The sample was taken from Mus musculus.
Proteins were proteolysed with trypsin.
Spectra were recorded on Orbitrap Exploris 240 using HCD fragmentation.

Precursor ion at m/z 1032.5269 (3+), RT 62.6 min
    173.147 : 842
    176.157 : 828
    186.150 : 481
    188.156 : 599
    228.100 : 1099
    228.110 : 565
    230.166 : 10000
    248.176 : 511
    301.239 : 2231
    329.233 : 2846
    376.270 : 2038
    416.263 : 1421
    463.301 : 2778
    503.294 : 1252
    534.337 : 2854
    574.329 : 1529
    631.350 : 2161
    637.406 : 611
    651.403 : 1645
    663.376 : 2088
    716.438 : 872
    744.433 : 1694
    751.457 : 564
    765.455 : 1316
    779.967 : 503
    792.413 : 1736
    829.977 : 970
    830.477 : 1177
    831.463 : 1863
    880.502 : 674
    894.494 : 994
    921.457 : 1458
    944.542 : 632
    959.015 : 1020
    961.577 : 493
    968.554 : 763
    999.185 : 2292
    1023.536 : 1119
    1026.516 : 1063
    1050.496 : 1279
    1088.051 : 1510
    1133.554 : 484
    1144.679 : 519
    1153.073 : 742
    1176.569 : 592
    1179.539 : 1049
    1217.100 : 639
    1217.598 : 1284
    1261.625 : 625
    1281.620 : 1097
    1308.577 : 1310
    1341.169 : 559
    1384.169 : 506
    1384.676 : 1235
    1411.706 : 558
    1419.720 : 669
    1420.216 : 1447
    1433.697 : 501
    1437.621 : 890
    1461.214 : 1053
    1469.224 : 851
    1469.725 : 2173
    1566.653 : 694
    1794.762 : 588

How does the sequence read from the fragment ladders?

The neutral mass of the precursor (m/z 1032.5269, 3+) is 3094.559 Da.

We read the y series from the C-terminus, starting from water plus a proton (19.018):
y1 376.270: +357.252 = K(+229.16)
y2 463.301: +87.031 = S
y3 534.337: +71.036 = A
y4 663.376: +129.039 = E
y5 792.413: +129.037 = E
y6 921.457: +129.044 = E
y7 1050.496: +129.039 = E
y8 1179.539: +129.043 = E
y9 1308.577: +129.038 = E
y10 1437.621: +129.044 = E
y11 1566.653: +129.032 = E
y 1794.762: +228.109 = possibly D + L/I, or E + V, or M + P
Step from the final y ion to the whole peptide (MH+): 1300.80 = a gap (residues unknown)

b fragments, read from the N-terminus, starting with one proton (1.007):
b1 329.233: +328.226 = V with the terminal +229.16
b2 416.263: +87.030 = S
b3 503.294: +87.031 = S
b4 574.329: +71.035 = A
b5 631.350: +57.021 = G
b6 744.433: +113.083 = L/I
b7 831.463: +87.030 = S
b8 944.542: +113.079 = L/I

b 944.542 plus y 1794.762 differs from the neutral mass plus two protons by 357.27 = K(+229.16)

That gives (+229.16)-VSSAGLSLK(+229.16)<228.109>EEEEEEEEASK(+229.16); these steps do not settle the rest. Mass does not tell L from I, so L stands for either.

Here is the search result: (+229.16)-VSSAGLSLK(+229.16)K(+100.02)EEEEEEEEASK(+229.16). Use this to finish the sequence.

228.109 = K(+100.02) (calculated 228.111)
The whole peptide comes to 3094.601 Da, against 3094.559 measured.

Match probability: 0.90
Ions assigned: 230.166 is whole tag, 301.239 is a1, 329.233 is b1, 376.270 is y1, 416.263 is b2, 463.301 is y2, 503.294 is b3, 534.337 is y3, 574.329 is b4, 631.350 is b5, 651.403 is b9++, 663.376 is y4, 716.438 is a6, 744.433 is b6, 765.455 is b10++, 792.413 is y5, 829.977 is b11++, 830.477 is b11++ M+1, 831.463 is b7, 894.494 is b12++, 921.457 is y6, 944.542 is b8, 959.015 is b13++, 1023.536 is b14++, 1026.516 is precursor-H2O+++, 1050.496 is y7, 1088.051 is b15++, 1176.569 is y15++, 1179.539 is y8, 1217.100 is b17++, 1217.598 is b17++ M+1, 1261.625 is y17++, 1281.620 is b18++, 1308.577 is y9, 1384.169 is y20++, 1384.676 is y20++ M+1, 1437.621 is y10, 1566.653 is y11, 1794.762 is y12